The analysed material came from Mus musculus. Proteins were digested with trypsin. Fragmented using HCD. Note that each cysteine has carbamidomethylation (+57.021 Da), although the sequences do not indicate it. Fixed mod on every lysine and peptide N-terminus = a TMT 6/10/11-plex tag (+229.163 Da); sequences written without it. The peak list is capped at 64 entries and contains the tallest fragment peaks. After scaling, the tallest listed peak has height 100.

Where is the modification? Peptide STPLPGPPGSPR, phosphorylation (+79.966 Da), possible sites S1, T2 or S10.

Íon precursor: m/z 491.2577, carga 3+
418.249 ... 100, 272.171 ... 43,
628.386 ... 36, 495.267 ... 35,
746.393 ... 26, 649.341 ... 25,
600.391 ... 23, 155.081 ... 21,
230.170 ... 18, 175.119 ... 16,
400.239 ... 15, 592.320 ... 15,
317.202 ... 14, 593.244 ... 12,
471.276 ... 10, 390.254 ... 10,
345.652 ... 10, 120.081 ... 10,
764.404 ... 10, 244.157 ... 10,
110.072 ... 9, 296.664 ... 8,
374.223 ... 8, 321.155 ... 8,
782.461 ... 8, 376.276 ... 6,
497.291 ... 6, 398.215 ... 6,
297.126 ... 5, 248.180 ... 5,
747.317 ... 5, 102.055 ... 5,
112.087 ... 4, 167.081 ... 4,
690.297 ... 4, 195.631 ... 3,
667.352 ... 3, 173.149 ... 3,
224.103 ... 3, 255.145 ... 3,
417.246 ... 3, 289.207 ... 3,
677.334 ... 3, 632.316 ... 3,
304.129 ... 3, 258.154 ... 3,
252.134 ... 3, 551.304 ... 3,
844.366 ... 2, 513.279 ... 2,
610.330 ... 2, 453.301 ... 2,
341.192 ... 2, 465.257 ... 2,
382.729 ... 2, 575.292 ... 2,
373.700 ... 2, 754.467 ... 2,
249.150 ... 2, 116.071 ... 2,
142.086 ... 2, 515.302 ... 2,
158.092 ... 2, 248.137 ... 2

Putting the modification on S10 matches b2 at 418.249, y5 at 593.244 and b4 at 628.386; putting it on T2 does not. Placement on S10 fits b1 at 317.202, b2 at 418.249 and b4 at 628.386; placement on S1 does not. The location is S10: STPLPGPPGS(+79.97)PR.

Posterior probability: 0.99
Labelled peaks: y1 +R (175.119), y2 +P (272.171), y5 +PGS(+79.97) (593.244), y5++ (297.126), y6 +P (690.297), y6++ (345.652), y7 +G (747.317), y8 +P (844.366), b1 +S (317.202), b2 +T (418.249), b3 +P (515.302), b4 +L (628.386), b6 +PG (782.461), y1-NH3 (158.092), y2-NH3 (255.145), y3-H3PO4 (341.192), y4-H3PO4 (398.215), y5-H3PO4 (495.267), y5-H3PO4++ (248.137), y6-H3PO4 (592.320), y6-H3PO4++ (296.664), y7-H3PO4 (649.341), y8-H3PO4 (746.393), y8-H3PO4++ (373.700), b2-H2O (400.239), b3-H2O (497.291), a1 (289.207), a2 (390.254), a4 (600.391), a6 (754.467), internal-PG (155.081), internal-PGP (252.134), immonium R-NH3 (112.087), whole tag (230.170)